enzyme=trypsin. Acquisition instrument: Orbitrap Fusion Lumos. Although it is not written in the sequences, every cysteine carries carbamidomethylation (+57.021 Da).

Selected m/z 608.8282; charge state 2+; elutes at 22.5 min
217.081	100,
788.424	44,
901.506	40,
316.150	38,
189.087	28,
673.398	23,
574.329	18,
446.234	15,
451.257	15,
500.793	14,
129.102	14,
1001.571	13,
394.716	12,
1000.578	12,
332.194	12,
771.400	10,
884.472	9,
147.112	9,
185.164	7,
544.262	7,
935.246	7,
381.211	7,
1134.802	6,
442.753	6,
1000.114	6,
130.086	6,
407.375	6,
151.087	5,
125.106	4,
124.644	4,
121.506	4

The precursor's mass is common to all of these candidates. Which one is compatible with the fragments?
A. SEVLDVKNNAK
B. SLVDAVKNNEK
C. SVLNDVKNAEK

SEVLDVKNNAK (A). Count the b and y ions that match: 14 for A, 1 for B and 1 for C.

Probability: 99%
Interpreted peaks: y1-18 at 129.102, y1-17 at 130.086, y1 at 147.112, a2 at 189.087, b2 at 217.081, b3 at 316.150, y3 at 332.194, y7(2+) at 394.716, y4 at 446.234, y8(2+) at 451.257, y9(2+) at 500.793, b5 at 544.262, y5 at 574.329, y6 at 673.398, y7-17 at 771.400, y7 at 788.424, y8 at 901.506, y9 at 1000.578